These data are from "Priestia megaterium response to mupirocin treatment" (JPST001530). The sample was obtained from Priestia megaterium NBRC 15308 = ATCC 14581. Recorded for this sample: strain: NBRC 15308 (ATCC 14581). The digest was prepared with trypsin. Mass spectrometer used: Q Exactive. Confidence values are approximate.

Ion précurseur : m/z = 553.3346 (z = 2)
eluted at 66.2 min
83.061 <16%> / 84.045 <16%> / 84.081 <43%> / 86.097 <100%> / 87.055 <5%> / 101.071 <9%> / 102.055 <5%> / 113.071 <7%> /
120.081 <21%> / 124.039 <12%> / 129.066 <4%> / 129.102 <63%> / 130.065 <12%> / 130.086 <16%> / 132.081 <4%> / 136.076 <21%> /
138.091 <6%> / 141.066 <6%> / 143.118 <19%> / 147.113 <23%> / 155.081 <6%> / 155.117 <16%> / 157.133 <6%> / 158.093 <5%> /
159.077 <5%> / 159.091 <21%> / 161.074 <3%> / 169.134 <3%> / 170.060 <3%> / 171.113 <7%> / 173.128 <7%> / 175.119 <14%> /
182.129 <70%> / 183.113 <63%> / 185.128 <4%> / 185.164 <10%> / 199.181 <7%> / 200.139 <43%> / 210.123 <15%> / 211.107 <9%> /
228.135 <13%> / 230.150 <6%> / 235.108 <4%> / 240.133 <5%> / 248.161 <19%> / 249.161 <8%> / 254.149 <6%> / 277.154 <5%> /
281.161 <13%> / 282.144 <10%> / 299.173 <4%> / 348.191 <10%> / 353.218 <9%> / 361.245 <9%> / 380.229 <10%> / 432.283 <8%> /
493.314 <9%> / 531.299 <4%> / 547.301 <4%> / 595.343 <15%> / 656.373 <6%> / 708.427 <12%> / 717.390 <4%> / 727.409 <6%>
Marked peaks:
y1 +K: 147.113
y2 +T: 248.161
y3 +L: 361.245
y4 +A: 432.283
y5 +Y: 595.343
y6 +L: 708.427
b2 +QV: 228.135
b3 +A: 299.173
y1-H2O: 129.102
y1-NH3: 130.086
y2-H2O: 230.150
b2-H2O: 210.123
b2-NH3: 211.107
b3-H2O: 281.161
b3-NH3: 282.144
b4-H2O: 380.229
b5-H2O: 493.314
b6-H2O: 656.373
b7-H2O: 727.409
a1: 101.071
a2: 200.139
internal VA-CO: 143.118
internal AL-CO: 157.133
internal VA: 171.113
internal AL: 185.128
internal YA: 235.108
internal LY-CO: 249.161
internal LY: 277.154
internal LYA: 348.191
imm(Q-NH3): 84.045
imm(K-NH3): 84.081
imm(L/I): 86.097
imm(Y): 136.076
Matches:
1. QVAVLYALTK | 0.99
Modifications: none; Formula: C52H88N12O14; Monoisotopic mass: 1104.6543 Da; Precursor mass error: +0.3 ppm; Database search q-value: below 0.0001